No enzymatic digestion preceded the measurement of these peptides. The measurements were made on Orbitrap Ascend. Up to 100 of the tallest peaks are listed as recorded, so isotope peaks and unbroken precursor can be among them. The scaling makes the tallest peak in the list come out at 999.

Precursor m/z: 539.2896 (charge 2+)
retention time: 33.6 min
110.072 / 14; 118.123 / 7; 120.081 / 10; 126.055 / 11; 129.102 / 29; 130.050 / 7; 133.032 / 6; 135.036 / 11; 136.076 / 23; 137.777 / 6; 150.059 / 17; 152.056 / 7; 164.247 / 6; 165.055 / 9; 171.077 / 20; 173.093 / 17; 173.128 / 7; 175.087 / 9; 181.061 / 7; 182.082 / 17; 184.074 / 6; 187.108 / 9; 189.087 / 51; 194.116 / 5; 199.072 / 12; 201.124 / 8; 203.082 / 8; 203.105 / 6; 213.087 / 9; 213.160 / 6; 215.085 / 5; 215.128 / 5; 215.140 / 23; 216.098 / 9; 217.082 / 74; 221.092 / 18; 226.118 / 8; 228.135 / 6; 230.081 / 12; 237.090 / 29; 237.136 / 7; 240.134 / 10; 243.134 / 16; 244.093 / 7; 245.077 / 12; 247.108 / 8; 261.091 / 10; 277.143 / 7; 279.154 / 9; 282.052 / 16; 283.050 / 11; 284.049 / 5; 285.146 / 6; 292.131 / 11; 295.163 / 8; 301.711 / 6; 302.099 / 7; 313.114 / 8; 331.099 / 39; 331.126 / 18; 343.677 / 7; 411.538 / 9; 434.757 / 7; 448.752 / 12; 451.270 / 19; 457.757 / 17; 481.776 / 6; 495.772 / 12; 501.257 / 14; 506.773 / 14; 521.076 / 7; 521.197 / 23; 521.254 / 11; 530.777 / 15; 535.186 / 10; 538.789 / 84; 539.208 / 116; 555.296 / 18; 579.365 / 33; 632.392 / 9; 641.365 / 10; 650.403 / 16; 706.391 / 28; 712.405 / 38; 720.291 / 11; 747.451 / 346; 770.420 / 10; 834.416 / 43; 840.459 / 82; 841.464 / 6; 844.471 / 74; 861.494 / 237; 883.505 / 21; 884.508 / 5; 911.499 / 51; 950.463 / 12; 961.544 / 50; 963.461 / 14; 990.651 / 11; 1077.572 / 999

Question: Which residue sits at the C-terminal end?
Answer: Tyrosine, written Y.

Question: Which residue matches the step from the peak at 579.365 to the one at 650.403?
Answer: Measured gap 71.038 versus residue mass 71.037: a match to alanine (A).

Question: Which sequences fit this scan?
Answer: SENPAKRLY (confidence 0.99)

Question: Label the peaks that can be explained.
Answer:
1077.572  prec+
747.451  y6+
861.494  y7+
217.082  b2+
844.471  y7-NH3+
189.087  a2+
579.365  y4+
136.076  Imm-Y
451.270  y3+
331.126  b3+
182.082  y1+
650.403  y5+
530.777  prec-NH3++
448.752  b8++
199.072  b2-H2O+
495.772  y8++
295.163  y2+
313.114  b3-H2O+

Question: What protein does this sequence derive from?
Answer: 18S rRNA (guanine-N(7))-methyltransferase (BUD23, O43709), residues 135 to 143.

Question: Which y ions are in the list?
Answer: y1, y2, y3, y4, y5, y6, y7 and y8.